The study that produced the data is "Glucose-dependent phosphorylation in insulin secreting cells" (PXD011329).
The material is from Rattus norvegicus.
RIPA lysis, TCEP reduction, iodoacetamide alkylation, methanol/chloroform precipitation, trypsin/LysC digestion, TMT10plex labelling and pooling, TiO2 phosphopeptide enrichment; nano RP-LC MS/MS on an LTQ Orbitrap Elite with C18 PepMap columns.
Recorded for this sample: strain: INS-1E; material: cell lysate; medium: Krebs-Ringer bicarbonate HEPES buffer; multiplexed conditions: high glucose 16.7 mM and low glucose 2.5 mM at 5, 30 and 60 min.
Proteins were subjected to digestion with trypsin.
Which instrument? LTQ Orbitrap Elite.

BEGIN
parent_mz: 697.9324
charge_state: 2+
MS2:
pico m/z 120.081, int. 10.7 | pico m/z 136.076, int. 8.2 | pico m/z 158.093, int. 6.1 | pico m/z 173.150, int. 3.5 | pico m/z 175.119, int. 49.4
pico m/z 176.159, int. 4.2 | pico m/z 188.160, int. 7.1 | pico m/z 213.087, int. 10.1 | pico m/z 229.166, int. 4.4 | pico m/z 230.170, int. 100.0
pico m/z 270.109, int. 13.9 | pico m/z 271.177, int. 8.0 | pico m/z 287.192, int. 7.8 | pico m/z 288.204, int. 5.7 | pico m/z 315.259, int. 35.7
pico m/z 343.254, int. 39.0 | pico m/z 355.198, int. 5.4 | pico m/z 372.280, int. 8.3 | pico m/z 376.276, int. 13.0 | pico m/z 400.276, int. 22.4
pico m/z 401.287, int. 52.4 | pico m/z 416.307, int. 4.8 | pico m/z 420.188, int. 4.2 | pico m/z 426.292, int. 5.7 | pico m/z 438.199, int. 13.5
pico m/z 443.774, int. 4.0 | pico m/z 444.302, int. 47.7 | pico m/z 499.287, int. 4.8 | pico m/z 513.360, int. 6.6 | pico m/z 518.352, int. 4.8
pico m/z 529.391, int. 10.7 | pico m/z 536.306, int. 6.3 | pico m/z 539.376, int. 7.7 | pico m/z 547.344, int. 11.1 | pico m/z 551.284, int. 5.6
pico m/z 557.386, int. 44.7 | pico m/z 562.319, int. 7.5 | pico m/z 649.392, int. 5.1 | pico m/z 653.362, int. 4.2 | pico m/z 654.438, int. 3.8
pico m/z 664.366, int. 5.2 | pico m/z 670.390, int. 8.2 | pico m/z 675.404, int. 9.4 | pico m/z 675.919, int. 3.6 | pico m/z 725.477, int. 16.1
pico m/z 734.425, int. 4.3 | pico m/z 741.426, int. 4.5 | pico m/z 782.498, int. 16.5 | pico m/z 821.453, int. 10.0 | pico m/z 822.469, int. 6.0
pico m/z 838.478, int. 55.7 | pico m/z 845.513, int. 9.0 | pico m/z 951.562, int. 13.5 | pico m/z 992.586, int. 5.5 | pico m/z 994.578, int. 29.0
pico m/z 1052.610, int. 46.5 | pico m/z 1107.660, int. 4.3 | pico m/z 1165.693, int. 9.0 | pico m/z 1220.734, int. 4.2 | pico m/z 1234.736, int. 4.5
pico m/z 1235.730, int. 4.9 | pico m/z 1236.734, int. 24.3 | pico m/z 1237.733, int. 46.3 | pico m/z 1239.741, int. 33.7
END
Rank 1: [+229.1629]-ITLPAGPDILR
Certainty: 99%
Molecular formula: C61[13C]4H112N15[15N]O17 | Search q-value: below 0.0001 | Protein: Mal, T-cell differentiation protein 2 (Mal2, A0ABK0LCG0) | Location: 23-33 | Taxon: Rattus norvegicus | Precursor neutral mass: 1393.850 Da | Residues whose order the peaks leave open: P7-D8
Peak annotations:
| m/z | ion |
|---|---|
| 158.093 | y1-NH3 |
| 175.119 | y1 |
| 213.087 | int. PD |
| 230.170 | whole tag |
| 270.109 | int. GPD |
| 271.177 | y2-NH3 |
| 288.204 | y2 |
| 315.259 | a1 |
| 343.254 | b1 |
| 401.287 | y3 |
| 416.307 | a2 |
| 426.292 | b2-H2O |
| 438.199 | int. PAGPD |
| 444.302 | b2 |
| 499.287 | y4-NH3 |
| 529.391 | a3 |
| 539.376 | b3-H2O |
| 551.284 | int. PAGPDI |
| 557.386 | b3 |
| 653.362 | y6-NH3 |
| 654.438 | b4 |
| 670.390 | y6 |
| 725.477 | b5 |
| 741.426 | y7 |
| 782.498 | b6 |
| 821.453 | y8-NH3 |
| 838.478 | y8 |
| 951.562 | y9 |
| 994.578 | b8 |
| 1052.610 | y10 |
| 1107.660 | b9 |